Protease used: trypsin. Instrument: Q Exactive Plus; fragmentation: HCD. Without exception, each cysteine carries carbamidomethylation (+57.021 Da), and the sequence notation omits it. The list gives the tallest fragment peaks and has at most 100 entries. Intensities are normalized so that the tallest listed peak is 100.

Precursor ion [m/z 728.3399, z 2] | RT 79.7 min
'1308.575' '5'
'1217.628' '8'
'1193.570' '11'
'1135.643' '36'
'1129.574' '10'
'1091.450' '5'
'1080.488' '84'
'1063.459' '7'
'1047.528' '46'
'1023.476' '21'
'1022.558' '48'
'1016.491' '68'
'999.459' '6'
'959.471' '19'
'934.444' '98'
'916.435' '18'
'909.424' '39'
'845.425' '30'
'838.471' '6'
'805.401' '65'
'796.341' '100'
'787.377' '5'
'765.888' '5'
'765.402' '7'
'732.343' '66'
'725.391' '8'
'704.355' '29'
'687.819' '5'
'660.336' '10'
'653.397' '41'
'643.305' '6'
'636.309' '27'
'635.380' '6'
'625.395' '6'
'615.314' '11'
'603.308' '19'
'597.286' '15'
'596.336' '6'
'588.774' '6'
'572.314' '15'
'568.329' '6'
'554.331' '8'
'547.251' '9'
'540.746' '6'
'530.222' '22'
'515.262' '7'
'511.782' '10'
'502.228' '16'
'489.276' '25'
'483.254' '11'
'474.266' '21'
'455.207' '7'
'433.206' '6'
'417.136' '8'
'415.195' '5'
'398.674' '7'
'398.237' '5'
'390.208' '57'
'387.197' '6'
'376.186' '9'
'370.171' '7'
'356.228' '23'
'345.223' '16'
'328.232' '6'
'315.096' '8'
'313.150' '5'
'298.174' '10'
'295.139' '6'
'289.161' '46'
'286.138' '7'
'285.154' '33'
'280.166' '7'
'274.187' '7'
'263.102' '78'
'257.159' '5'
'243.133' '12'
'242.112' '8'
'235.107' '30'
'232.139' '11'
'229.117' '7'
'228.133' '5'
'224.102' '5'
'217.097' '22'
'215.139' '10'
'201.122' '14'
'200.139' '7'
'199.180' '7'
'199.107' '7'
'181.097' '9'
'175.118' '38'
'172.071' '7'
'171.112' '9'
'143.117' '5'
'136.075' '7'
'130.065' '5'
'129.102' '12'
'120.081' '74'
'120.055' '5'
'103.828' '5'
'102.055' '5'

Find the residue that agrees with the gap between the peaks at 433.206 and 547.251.
Difference 114.045, in line with asparagine (N) (residue mass 114.043).

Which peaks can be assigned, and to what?
796.34 y7, 1080.49 y10, 263.10 b2, 120.08 immonium F, 1016.49 y10-CH4SO, 732.34 y7-CH4SO, 390.21 y4, 289.16 y3, 909.42 y8, 175.12 y1, 285.15 int(IGN), 235.11 a2, 845.43 y8-CH4SO, 636.31 y6, 489.28 y5, 530.22 b5-NH3, 1023.48 y9, 959.47 y9-CH4SO, 572.31 y6-CH4SO, 597.29 y11^2+, 201.12 int(VT), 232.14 y2, 1193.57 y11, 660.34 b6, 1129.57 y11-CH4SO, 171.11 int(IG), 547.25 b5, 376.19 b3, 172.07 int(GN), 1063.46 y10-NH3, 398.67 y7^2+, 286.14 int(DIG), 229.12 int(DI), 588.77 y11-NH3^2+, 540.75 y10^2+, 433.21 b4, 643.31 b6-NH3, 228.13 int(NL), 415.20 b4-H2O, 143.12 int(IG-CO), 398.24 int(IGNL)

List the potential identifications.
  FDIGNLCM(+15.99)VTGGR	99%
Apparently also in the isolation window: KAGVPTVPGSAGLIETTEEAVR/3 at m/z 728.06, with 200.14 b2, 257.16 b3, 274.19 y2, 345.22 y3, 356.23 b4, 474.27 y4, 554.33 b6, 603.31 y5, 653.40 b7, 704.36 y6, 805.40 y7, 934.44 y8, 1022.56 b12, 1047.53 y9, 1135.64 b13, 1217.63 y11